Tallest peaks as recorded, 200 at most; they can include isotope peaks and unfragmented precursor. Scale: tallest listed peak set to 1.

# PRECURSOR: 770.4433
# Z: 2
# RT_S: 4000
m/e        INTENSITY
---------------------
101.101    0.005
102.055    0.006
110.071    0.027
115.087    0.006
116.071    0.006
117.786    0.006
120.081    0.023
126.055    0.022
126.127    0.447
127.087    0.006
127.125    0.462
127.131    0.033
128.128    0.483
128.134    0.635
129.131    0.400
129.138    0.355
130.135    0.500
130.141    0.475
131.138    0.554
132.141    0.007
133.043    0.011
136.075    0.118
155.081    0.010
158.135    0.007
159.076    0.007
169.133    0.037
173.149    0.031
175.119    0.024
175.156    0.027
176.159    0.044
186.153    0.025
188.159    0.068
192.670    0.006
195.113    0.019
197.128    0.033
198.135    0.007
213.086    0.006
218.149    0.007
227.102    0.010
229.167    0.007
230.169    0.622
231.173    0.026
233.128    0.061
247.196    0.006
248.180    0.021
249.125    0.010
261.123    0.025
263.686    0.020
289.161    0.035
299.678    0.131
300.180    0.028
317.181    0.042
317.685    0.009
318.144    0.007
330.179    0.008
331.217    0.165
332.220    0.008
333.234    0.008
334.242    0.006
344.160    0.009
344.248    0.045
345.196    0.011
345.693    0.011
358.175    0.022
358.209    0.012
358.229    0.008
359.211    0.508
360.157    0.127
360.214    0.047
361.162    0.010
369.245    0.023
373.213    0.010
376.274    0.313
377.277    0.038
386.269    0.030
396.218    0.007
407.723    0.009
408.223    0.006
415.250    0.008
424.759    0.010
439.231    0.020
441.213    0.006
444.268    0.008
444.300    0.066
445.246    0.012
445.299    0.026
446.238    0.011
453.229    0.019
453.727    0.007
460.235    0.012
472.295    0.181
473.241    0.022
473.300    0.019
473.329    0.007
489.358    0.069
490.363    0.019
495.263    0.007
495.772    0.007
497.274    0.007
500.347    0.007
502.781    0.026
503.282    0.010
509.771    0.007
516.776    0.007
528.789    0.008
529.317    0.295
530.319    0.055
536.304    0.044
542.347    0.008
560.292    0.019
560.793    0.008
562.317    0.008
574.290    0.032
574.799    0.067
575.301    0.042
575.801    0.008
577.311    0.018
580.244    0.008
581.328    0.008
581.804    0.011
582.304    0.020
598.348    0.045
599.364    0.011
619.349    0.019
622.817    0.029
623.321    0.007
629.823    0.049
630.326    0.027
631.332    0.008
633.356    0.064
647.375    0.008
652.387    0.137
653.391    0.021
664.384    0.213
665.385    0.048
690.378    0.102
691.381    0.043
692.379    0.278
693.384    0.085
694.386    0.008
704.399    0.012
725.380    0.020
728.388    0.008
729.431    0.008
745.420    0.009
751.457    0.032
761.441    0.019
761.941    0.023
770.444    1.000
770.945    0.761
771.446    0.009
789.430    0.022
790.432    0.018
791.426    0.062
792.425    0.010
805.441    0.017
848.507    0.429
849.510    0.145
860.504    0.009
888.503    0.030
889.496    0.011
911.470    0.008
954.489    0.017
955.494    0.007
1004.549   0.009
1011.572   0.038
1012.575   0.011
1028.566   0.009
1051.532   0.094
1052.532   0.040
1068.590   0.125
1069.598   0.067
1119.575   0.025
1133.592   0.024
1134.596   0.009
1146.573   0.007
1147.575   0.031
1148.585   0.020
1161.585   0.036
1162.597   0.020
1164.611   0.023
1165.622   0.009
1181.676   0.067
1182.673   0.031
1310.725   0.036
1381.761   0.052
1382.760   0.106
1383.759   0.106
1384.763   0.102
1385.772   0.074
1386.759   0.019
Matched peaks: 770.444: precursor++; 770.945: precursor++ M+1; 128.134: reporter ion; 230.169: whole tag; 131.138: reporter ion; 359.211: b1; 130.135: reporter ion; 128.128: reporter ion; 130.141: reporter ion; 127.125: reporter ion; 126.127: reporter ion; 848.507: y5; 129.131: reporter ion; 129.138: reporter ion; 376.274: y1; 529.317: b3; 692.379: b4; 664.384: a4; 472.295: b2; 331.217: a1; 849.510: y5 M+1; 652.387: y3; 360.157: int. PVM(diox); 1068.590: y7; 136.075: immonium Y; 1051.532: b7; 693.384: b4 M+1; 489.358: y2; 1069.598: y7 M+1; 1181.676: y8; 444.300: a2; 233.128: int. YP-CO; 530.319: b3 M+1; 665.385: a4 M+1; 360.214: b1 M+1; 1052.532: b7 M+1; 1011.572: y6; 377.277: y1 M+1; 169.133: int. PV-CO; 197.128: int. PV; 127.131: reporter ion; 751.457: y4; 1182.673: y8 M+1; 888.503: b6; 231.173: whole tag M+1; 445.299: a2 M+1; 261.123: int. YP; 761.941: precursor-H2O++ M+1; 1164.611: b8; 473.241: int. PVM(diox)I; 789.430: b5; 653.391: y3 M+1; 761.441: precursor-H2O++; 490.363: y2 M+1; 473.300: b2 M+1; 790.432: b5 M+1; 1012.575: y6 M+1; 424.759: y5++; 361.162: int. PVM(diox) M+1; 1165.622: b8 M+1; 771.446: precursor++ M+2; 860.504: a6; 694.386: b4 M+2; 332.220: a1 M+1; 132.141: reporter ion M+1; 318.144: int. GYP; 102.055: immonium E
Best hit: (tmt)-EIGYPVM(diox)IK(tmt), good, 90%
Modified residues: a TMT 6/10/11-plex tag on the N-terminus, dioxidation on M7 and a TMT 6/10/11-plex tag on K9; Source protein: Propionyl-CoA carboxylase alpha chain, mitochondrial (Pcca, Q91ZA3); Location: 207-215; Species: Mus musculus; Measured neutral mass: 1538.872 Da; Stretches of unproven order: none

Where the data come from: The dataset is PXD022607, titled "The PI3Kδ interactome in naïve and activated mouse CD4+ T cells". The sample material stems from Mus musculus. Affinity purification of biotin-tagged PI3K p110δ from primary mouse CD4+ T cells, compared with control purifications from BirA-only mice, identifies the p110δ interactome. Purifications from unstimulated and TCR-stimulated cells were compared, and the interactome of naïve CD4+ T cells was compared with that of IL-2-expanded T cell blasts. Three independent experiments were TMT10plex-labelled and pooled. Sample details: material: CD4+ T cell blasts; extract: streptavidin affinity purification; mixed: p110δ-AviTag vs control pull-down, unstimulated vs TCR-stimulated. For digestion, trypsin was used. Measured on Q Exactive Plus (HCD).